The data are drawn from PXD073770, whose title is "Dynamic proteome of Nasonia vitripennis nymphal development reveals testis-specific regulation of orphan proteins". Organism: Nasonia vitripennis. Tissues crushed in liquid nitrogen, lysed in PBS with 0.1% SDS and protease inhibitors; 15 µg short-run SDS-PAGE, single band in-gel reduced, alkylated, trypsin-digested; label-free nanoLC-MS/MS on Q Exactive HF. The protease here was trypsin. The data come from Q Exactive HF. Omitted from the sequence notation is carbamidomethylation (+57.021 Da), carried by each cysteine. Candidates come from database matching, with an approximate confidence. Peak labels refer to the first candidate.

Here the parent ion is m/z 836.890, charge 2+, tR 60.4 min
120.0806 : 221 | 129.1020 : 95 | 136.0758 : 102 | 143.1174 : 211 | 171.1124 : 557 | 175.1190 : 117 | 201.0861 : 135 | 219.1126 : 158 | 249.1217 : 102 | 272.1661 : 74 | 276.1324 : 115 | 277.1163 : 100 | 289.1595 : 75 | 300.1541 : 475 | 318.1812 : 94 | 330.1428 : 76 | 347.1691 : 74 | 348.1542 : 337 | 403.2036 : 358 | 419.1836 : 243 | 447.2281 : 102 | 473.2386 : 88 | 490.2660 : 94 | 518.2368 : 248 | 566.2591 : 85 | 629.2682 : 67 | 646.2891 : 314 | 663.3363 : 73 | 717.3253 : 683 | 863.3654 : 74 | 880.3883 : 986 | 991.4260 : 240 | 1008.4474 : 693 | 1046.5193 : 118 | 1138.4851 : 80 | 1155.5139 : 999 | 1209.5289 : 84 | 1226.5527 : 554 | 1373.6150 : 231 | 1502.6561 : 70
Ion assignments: 175.12 is y1+; 289.16 is y2+; 403.20 is y3+; 646.29 is y5+; 717.33 is y6+; 880.39 is y7+; 1008.45 is y8+; 1155.51 is y9+; 1226.55 is y10+; 1373.62 is y11+; 1502.66 is y12+; 171.11 is b2+; 300.15 is b3+; 629.27 is y5-NH3+; 863.37 is y7-NH3+; 991.43 is y8-NH3+; 1138.49 is y9-NH3+; 1209.53 is y10-NH3+; 143.12 is a2+; 201.09 is int. AE; 219.11 is int. FA; 249.12 is int. EF-CO; 276.13 is int. FQ; 277.12 is int. EF; 330.14 is int. AEF-H2O; 347.17 is int. AFQ; 348.15 is int. AEF; 120.08 is Imm-F; 136.08 is Imm-Y
Sequence: VAEFAFQYAQDNNR
Match probability: 99%
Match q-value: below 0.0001
Source protein: Isocitrate dehydrogenase [NAD] subunit, mitochondrial (100115212, A0A7M7Q8T7)
Position in protein: 188-201
Species: Nasonia vitripennis
Measured neutral mass: 1671.765 Da